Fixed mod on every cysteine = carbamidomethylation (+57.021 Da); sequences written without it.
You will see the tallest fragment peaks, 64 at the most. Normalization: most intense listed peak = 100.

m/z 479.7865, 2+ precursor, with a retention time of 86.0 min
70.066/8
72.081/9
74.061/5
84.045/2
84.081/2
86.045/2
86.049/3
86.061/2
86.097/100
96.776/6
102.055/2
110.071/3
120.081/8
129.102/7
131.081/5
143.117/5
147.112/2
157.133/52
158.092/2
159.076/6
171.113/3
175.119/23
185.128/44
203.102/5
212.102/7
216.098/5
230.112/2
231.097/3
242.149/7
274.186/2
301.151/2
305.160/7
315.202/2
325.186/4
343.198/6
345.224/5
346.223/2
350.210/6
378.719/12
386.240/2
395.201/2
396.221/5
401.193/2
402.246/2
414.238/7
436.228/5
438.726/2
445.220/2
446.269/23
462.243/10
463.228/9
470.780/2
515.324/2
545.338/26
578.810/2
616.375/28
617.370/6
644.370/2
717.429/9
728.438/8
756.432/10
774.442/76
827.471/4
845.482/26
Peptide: LAGTAVTAVR
Confidence in the match: 99%
Modifications: none
Molecular formula: C41H75N13O13
Calculated mass: 957.5607 Da
Share of listed intensity explained: 81%
Backbone bonds with an ion: 9 of 9
Order taken from the database: none
Annotation: 72.081 (V immonium), 74.061 (T immonium), 86.097 (L/I immonium), 131.081 (GT-CO internal), 143.117 (AV-CO internal), 157.133 (a2), 158.092 (y1-NH3), 159.076 (GT internal), 171.113 (AV internal), 175.119 (y1), 185.128 (b2), 212.102 (AGT-H2O internal), 230.112 (AGT internal), 242.149 (b3), 274.186 (y2), 301.151 (AGTA internal), 315.202 (a4), 325.186 (b4-H2O), 343.198 (b4), 345.224 (y3), 350.210 (y7-H2O^2), 378.719 (y8-H2O^2), 386.240 (a5), 396.221 (b5-H2O), 414.238 (b5), 446.269 (y4), 470.780 (precursor-H2O^2), 545.338 (y5), 616.375 (y6), 717.429 (y7), 756.432 (y8-H2O), 774.442 (y8), 827.471 (y9-H2O), 845.482 (y9)

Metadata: Conditions of this sample: organism: Synechococcus; treatment: cyanophage infection. Digest: trypsin. Spectra were recorded on Q Exactive using HCD fragmentation.